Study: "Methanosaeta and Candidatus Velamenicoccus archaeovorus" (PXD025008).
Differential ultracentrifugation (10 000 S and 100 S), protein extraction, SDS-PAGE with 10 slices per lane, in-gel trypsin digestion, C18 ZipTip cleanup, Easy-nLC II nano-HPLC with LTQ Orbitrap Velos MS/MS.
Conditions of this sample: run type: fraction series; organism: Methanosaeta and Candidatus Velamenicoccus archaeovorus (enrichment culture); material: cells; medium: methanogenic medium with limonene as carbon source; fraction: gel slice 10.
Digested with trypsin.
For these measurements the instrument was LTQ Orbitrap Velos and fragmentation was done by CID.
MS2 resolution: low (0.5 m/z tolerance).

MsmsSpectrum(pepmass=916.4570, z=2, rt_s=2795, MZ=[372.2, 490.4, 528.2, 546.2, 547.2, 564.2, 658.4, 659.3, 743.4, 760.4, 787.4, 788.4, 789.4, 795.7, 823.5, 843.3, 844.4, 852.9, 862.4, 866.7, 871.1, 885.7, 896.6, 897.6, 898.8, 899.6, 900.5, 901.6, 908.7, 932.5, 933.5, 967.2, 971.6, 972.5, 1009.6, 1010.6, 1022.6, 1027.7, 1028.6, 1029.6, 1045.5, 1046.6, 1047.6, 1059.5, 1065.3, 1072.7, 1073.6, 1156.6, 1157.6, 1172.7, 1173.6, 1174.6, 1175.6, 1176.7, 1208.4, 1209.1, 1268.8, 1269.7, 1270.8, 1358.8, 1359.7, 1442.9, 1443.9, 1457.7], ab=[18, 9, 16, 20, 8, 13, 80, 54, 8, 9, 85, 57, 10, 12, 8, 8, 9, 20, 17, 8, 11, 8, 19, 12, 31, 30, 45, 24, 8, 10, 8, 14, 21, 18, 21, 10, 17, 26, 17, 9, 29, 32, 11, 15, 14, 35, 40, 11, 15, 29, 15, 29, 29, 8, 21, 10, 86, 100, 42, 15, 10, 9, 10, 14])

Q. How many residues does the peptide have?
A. It has 17 residues.

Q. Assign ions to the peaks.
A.
ion	m/z
y6	658.4
y7	787.4
y8	900.5
y9	971.6
y10	1072.7
y12	1268.8
y14	1442.9
y15++	795.7
b5	564.2
b7	760.4
b9	932.5
b10	1045.5
b11	1174.6
b14	1457.7
b3-H2O	372.2
b5-H2O	546.2
b11-H2O	1156.6
b5-H2O M+1	547.2
y8 M+1	901.6

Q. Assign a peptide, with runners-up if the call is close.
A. EIM(ox)SSPVTAIEPDASIR [0.99]